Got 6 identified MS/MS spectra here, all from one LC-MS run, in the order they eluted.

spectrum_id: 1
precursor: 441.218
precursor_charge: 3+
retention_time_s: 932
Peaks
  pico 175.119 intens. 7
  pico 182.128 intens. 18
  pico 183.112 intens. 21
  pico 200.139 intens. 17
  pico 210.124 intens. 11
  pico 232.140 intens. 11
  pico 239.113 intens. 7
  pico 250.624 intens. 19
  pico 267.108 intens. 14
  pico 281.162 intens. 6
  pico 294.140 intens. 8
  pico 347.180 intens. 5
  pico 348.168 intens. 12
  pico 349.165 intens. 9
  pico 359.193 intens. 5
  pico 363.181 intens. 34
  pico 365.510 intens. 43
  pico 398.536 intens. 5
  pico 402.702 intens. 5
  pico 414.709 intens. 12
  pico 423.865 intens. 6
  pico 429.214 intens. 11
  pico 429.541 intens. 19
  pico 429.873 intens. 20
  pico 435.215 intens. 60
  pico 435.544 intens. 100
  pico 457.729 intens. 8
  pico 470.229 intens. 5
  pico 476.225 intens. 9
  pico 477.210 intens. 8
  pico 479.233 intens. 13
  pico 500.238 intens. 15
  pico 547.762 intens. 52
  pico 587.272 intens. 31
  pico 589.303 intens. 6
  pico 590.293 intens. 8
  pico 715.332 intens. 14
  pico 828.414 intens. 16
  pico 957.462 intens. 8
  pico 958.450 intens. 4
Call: QVHEIQSHMGR (very high)
Fragment matches: 175.119: y1; 232.140: y2; 363.181: y3; 500.238: y4; 250.624: y4++; 587.272: y5; 294.140: y5++; 715.332: y6; 828.414: y7; 414.709: y7++; 957.462: y8; 479.233: y8++; 547.762: y9++; 365.510: y9+++; 398.536: y10+++; 349.165: y6-H2O++; 470.229: y8-H2O++; 210.124: b2-H2O; 347.180: b3-H2O; 348.168: b3-NH3; 476.225: b4-H2O; 477.210: b4-NH3; 589.303: b5-H2O; 590.293: b5-NH3; 402.702: b7-H2O++; 200.139: a2; 435.215: prec-H2O+++; 435.544: prec-NH3+++; 239.113: internal HE-CO; 267.108: internal HE

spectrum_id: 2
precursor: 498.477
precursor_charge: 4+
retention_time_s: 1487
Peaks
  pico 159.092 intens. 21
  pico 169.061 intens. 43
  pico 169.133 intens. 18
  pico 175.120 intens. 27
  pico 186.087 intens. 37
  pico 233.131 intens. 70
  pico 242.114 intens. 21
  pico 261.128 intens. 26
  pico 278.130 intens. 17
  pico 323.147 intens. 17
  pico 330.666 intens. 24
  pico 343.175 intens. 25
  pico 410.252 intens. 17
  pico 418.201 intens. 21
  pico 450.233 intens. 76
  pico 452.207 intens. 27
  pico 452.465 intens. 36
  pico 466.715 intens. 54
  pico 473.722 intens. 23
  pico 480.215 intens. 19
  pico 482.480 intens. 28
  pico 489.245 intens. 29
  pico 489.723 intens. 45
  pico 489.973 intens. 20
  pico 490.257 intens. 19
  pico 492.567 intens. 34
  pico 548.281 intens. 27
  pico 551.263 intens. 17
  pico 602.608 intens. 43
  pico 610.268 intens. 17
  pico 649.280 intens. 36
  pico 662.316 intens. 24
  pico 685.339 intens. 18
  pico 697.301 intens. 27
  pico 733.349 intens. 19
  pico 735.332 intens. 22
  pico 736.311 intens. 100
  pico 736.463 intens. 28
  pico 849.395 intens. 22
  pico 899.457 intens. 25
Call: GQHEVHGM(ox)ASANAHNTWK (high)
Fragment matches: 548.281: y4; 685.339: y5; 343.175: y5++; 602.608: y16+++; 452.207: y16++++; 186.087: b2; 323.147: b3; 551.263: b5; 169.061: b2-NH3; 482.480: prec-CH4SO++++; 159.092: immonium W

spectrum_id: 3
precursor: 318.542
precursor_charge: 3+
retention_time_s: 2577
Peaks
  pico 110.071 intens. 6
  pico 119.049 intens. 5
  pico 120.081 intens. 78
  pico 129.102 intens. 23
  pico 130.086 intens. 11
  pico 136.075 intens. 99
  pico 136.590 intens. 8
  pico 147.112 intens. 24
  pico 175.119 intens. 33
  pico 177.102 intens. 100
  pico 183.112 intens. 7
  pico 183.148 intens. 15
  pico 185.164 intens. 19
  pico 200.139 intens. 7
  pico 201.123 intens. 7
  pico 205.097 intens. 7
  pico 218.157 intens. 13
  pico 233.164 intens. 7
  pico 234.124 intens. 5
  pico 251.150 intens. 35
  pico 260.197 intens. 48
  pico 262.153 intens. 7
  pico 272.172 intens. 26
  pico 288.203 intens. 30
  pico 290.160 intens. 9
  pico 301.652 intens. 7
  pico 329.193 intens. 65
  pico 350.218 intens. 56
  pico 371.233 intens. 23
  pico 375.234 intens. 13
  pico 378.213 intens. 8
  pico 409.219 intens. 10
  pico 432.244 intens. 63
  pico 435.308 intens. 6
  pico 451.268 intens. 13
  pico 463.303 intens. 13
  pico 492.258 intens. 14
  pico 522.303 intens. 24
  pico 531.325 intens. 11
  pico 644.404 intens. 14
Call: IVPIKDIR (high)
Fragment matches: 175.119: y1; 288.203: y2; 531.325: y4; 644.404: y5; 371.233: y6++; 185.164: a2
Probably mixed in: LHVLYGPR, charge 3, m/z 318.85; its peaks: 251.150: b2; 272.172: y2; 329.193: y3; 350.218: b3; 463.303: b4; 492.258: y4

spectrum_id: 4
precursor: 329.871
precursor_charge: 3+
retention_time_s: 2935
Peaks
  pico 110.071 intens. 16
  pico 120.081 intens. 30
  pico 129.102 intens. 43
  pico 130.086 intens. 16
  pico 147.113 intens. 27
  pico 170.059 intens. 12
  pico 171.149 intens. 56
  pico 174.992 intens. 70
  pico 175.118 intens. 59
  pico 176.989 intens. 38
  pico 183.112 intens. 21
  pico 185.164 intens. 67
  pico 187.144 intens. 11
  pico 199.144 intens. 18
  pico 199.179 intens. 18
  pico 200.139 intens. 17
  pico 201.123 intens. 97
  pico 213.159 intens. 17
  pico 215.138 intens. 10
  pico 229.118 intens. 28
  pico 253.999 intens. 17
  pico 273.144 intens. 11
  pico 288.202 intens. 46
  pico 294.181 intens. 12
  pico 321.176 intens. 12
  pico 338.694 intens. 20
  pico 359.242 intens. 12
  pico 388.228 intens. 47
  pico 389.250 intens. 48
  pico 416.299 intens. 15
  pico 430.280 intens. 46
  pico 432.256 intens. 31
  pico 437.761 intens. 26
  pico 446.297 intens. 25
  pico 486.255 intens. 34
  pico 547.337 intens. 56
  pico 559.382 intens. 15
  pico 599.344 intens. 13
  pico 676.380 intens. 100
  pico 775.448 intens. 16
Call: IVVEMIKR (very high)
Fragment matches: 175.118: y1; 416.299: y3; 547.337: y4; 676.380: y5; 338.694: y5++; 775.448: y6; 388.228: y6++; 437.761: y7++; 213.159: b2; 200.139: y3-NH3++; 185.164: a2

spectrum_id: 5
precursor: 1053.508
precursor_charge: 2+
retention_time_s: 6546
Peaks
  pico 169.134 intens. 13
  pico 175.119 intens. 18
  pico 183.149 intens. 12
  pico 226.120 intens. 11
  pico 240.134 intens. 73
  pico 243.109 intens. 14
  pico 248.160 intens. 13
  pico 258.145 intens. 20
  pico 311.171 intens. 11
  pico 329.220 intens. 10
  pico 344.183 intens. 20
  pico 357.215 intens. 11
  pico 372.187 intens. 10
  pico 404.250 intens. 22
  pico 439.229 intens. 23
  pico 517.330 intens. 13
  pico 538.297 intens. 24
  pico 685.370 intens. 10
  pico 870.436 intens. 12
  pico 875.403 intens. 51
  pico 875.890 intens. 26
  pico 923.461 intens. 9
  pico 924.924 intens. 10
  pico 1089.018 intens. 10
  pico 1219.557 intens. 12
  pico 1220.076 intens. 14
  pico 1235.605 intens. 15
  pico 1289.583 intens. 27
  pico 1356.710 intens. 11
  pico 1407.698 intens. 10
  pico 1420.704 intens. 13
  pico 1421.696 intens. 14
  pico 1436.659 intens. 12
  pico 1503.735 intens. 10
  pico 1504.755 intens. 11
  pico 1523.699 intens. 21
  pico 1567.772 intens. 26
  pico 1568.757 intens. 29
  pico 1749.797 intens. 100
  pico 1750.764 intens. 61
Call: GTVVPESFSSDSFTLDVYR (high)
Fragment matches: 175.119: y1; 1289.583: y11; 1436.659: y12; 1523.699: y13; 1749.797: y15; 875.403: y15++; 924.924: y16++; 258.145: b3; 357.215: b4; 240.134: b3-H2O; 329.220: a4

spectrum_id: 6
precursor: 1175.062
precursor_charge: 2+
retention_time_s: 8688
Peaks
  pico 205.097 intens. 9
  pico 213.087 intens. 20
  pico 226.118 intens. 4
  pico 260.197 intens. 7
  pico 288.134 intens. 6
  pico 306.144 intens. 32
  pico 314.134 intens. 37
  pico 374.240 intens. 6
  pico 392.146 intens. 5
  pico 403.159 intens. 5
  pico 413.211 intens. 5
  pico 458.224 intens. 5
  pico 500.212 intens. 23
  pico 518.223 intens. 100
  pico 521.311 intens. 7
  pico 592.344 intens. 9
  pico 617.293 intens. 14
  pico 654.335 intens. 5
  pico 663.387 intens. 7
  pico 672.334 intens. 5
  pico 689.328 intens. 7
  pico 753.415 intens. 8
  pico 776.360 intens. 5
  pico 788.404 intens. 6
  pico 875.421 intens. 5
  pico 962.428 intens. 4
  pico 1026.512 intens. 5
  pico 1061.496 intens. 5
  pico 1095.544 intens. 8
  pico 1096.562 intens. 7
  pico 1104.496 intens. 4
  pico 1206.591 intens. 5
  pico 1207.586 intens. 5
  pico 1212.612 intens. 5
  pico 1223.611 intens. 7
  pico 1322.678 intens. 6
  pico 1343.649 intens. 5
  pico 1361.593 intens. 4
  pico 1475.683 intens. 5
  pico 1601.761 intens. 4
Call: ELSLAGTVADSPAMLFEVPDTW (high)
Fragment matches: 205.097: y1; 306.144: y2; 518.223: y4; 617.293: y5; 1212.612: b13; 1343.649: b14; 288.134: y2-H2O; 403.159: y3-H2O; 500.212: y4-H2O; 753.415: b8-H2O; 1026.512: b11-H2O; 213.087: internal PD; 314.134: internal PDT; 689.328: internal PAMLFE

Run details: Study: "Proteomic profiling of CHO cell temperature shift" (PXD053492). The sample comes from Cricetulus griseus. Sample details: strain: CHO-K1 (monoclonal antibody producing); material: cells; medium: SFM-II; treatment: 37 °C (no shift). Protein digestion was performed with trypsin. How were the spectra acquired? On Orbitrap Eclipse, using HCD.